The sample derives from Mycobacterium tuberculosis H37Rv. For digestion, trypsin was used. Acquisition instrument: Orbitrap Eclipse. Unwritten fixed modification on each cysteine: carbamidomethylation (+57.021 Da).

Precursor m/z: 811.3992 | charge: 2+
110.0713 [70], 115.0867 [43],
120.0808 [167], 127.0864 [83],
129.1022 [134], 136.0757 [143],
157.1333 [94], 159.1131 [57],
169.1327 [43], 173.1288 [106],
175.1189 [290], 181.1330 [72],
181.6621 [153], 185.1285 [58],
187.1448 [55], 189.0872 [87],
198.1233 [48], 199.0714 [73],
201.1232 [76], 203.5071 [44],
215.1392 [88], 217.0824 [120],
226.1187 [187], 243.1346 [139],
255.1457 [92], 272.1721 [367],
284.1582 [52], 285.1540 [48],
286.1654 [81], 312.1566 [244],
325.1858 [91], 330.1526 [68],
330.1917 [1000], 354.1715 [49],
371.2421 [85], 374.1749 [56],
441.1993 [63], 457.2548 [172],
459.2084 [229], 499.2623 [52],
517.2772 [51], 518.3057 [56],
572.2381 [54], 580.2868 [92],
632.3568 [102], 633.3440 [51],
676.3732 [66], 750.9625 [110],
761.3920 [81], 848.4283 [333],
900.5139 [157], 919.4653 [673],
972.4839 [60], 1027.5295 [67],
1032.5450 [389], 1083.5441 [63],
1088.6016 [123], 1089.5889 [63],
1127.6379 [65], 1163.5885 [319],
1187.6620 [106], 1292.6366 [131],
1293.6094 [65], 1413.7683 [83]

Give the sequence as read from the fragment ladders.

In neutral form, the 2+ precursor at m/z 811.3992 has a mass of 1620.784 Da.

y series, reading in from the C-terminus, initial value water plus a proton (19.018):
y1 175.1189: +156.1011 = R
y2 272.1721: +97.0532 = P
y3 371.2421: +99.0700 = V
y4 518.3057: +147.0636 = F
y5 632.3568: +114.0511 = N
y6 761.3920: +129.0352 = E
y7 848.4283: +87.0363 = S
y8 919.4653: +71.0370 = A
y9 1032.5450: +113.0797 = L/I
y10 1163.5885: +131.0435 = M
y11 1292.6366: +129.0481 = E
Last y ion to MH+: 329.15 = a gap of unknown composition

Starting from a proton (1.007), the b series reads from the N-terminus:
b2 217.0824: +216.0751 = tentatively D + T, or E + S, order unknown
b4 459.2084: +242.1260 = tentatively E + L/I, or K + N, order unknown

Between the cleavages of b 217.0824 and y 1292.6366, by the precursor mass: 113.08 = L/I

That gives {216.0751}LEMLASENFVPR; these steps do not settle the rest. Each L may be isoleucine.

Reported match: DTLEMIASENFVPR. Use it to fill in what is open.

216.0751 = DT (calculated 216.075)
Its calculated mass is 1620.782 Da, and the precursor gives 1620.784.

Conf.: 99%
Ion assignments:
m/z 175.1189: y1
m/z 272.1721: y2
m/z 371.2421: y3
m/z 518.3057: y4
m/z 632.3568: y5
m/z 761.3920: y6
m/z 848.4283: y7
m/z 919.4653: y8
m/z 1032.5450: y9
m/z 1163.5885: y10
m/z 1292.6366: y11
m/z 217.0824: b2
m/z 459.2084: b4
m/z 255.1457: y2-NH3
m/z 199.0714: b2-H2O
m/z 312.1566: b3-H2O
m/z 441.1993: b4-H2O
m/z 572.2381: b5-H2O
m/z 189.0872: a2
m/z 157.1333: internal-IA-CO
m/z 185.1285: internal-IA
m/z 187.1448: internal-TL-CO
m/z 215.1392: internal-TL
m/z 243.1346: internal-LE
m/z 374.1749: internal-LEM
m/z 120.0808: immonium F